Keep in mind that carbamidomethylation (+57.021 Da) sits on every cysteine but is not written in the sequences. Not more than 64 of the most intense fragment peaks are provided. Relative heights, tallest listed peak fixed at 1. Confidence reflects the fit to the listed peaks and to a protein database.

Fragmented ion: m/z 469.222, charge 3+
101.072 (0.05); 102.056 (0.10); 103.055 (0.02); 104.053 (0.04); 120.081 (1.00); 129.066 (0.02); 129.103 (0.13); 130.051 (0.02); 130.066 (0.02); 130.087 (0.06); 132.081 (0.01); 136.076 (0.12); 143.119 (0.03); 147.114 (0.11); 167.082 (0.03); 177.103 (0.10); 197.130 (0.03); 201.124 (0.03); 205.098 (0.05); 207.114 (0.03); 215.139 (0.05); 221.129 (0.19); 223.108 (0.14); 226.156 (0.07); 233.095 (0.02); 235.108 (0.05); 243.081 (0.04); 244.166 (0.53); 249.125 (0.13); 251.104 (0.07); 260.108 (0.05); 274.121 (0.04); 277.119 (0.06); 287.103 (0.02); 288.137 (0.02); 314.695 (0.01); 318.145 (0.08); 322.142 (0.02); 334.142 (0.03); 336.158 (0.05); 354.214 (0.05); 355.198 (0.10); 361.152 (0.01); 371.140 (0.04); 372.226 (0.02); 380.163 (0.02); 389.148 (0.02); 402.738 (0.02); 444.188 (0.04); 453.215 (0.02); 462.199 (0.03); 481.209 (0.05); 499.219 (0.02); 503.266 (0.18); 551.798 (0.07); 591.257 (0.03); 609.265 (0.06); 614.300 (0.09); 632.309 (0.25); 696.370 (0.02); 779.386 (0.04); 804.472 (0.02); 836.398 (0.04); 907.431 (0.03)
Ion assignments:
y1 147.11
y2 244.17
y3 372.23
y4 503.27
y5 632.31
y6 779.39
y7 836.40
y8 907.43
b2 249.13
b3 336.16
b4 499.22
y1-H2O 129.10
y1-NH3 130.09
y2-H2O 226.16
y3-H2O 354.21
y3-NH3 355.20
y5-H2O 614.30
b3-H2O 318.15
b4-H2O 481.21
b6-H2O 609.27
a2 221.13
AG internal 129.07
GF-CO internal 177.10
GF internal 205.10
FS-CO internal 207.11
SY-CO internal 223.11
SY-H2O internal 233.10
FS internal 235.11
SY internal 251.10
MQ internal 260.11
FE internal 277.12
SYA internal 322.14
GFE internal 334.14
EMQ-H2O internal 371.14
EMQ internal 389.15
Q immonium 101.07
E immonium 102.06
M immonium 104.05
F immonium 120.08
Y immonium 136.08
Candidates:
  TFSYAGFEMQPK | 0.99
Mods: none; Formula: C65H92N14O19S; Calculated monoisotopic mass: 1404.6384 Da; Bond coverage: 10 of 11; Precursor neutral mass: 1404.644 Da; Order not shown by the fragments: T1-F2

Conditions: This one is from Homo sapiens. Sample details: material: colorectal tissue, microdissected cells (FFPE); clinical group: adenoma. Protein cleavage by trypsin. The experiment used HCD for fragmentation.